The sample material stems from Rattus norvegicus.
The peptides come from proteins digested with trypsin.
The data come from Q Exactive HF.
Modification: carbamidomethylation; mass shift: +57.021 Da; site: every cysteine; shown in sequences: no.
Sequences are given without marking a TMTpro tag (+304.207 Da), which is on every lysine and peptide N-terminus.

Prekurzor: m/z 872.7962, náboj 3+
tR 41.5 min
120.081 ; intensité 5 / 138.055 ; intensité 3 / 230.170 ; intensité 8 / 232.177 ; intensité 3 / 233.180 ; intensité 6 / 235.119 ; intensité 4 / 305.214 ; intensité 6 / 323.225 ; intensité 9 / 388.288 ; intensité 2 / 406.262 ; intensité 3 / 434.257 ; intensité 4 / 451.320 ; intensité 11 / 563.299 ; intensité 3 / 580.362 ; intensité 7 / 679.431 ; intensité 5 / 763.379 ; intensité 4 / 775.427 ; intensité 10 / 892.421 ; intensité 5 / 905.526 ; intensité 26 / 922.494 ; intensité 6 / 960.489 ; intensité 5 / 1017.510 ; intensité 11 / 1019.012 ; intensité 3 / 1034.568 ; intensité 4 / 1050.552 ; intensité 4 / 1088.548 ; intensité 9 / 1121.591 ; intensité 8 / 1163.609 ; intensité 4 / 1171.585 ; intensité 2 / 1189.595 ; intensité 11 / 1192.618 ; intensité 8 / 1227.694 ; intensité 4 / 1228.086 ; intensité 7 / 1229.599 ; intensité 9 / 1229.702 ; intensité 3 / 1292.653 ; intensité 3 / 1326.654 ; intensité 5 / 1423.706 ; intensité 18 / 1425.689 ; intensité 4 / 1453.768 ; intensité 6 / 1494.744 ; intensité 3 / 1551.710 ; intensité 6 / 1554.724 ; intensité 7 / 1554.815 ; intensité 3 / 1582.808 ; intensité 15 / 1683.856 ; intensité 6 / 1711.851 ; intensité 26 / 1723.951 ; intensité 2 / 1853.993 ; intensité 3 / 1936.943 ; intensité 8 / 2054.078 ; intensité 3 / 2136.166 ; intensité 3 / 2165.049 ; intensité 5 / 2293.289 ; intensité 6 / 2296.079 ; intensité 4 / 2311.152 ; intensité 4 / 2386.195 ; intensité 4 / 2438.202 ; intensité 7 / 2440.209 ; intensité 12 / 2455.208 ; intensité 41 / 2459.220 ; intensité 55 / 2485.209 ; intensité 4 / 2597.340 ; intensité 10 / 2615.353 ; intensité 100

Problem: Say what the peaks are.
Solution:
451.320: y1
580.362: y2
679.431: y3
905.526: y5
1034.568: y6
1163.609: y7
1292.653: y8
1853.993: y10
2054.078: y12
434.257: b1
563.299: b2
763.379: b4
892.421: b5
1453.768: b7
1582.808: b8
1711.851: b9
1019.012: b12 2+
406.262: a1
1554.815: a8
1683.856: a9
305.214: cleaved tag

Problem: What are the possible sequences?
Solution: EEAEEKEEEPEVEK
Confidence in the match: secure
Likely co-fragmented peptide: TGPTGGFQAAPHTAGPYSQAAPAR (3+, m/z 872.45): b6 775.427, b7 922.494, y9 960.489, y10 1017.510, b8 1050.552, y11 1088.548, b9 1121.591, y12 1189.595, y13 1326.654, y14 1423.706, y15 1494.744